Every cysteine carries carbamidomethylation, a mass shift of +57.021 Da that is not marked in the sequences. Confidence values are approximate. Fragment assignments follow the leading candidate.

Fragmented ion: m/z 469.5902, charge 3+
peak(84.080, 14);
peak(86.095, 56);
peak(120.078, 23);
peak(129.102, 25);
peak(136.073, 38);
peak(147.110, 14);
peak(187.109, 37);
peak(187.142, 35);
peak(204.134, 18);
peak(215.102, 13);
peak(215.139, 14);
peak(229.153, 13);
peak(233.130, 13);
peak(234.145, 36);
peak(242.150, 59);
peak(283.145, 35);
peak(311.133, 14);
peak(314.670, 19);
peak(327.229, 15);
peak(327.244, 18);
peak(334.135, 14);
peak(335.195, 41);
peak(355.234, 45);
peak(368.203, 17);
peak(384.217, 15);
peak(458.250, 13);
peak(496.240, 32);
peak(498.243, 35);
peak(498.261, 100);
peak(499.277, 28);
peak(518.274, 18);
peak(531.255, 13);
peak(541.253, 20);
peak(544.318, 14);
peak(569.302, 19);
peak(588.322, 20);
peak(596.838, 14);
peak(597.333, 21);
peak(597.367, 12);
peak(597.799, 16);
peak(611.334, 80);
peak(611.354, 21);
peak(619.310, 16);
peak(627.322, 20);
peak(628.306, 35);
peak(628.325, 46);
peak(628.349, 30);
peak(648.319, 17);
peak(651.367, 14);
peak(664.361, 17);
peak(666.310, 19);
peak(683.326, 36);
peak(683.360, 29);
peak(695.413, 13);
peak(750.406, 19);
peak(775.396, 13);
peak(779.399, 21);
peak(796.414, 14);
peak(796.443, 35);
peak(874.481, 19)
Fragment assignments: y1 147.110 | y2 234.145 | y3 335.195 | y4 498.261 | y5 611.334 | y10(2+) 596.838 | b2 215.102 | b5 569.302 | b6 683.326 | b7 796.414 | y1-H2O 129.102 | y10-NH3(2+) 588.322 | b6-NH3 666.310 | b7-NH3 779.399 | a2 187.109 | Imm-K-NH3 84.080 | Imm-L/I 86.095 | Imm-Y 136.073
Match: DVKPENLLYTSK 99%
Modified residues: none; Calculated mass: 1405.7453 Da; Cleavages seen: 8 of 11; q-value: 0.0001

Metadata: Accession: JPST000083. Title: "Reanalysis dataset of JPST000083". The specimen is from Homo sapiens. The sample: strain: 414C2 induced pluripotent stem cell line; material: cells. The proteins underwent trypsin digestion. The mass spectrometer was TripleTOF 5600.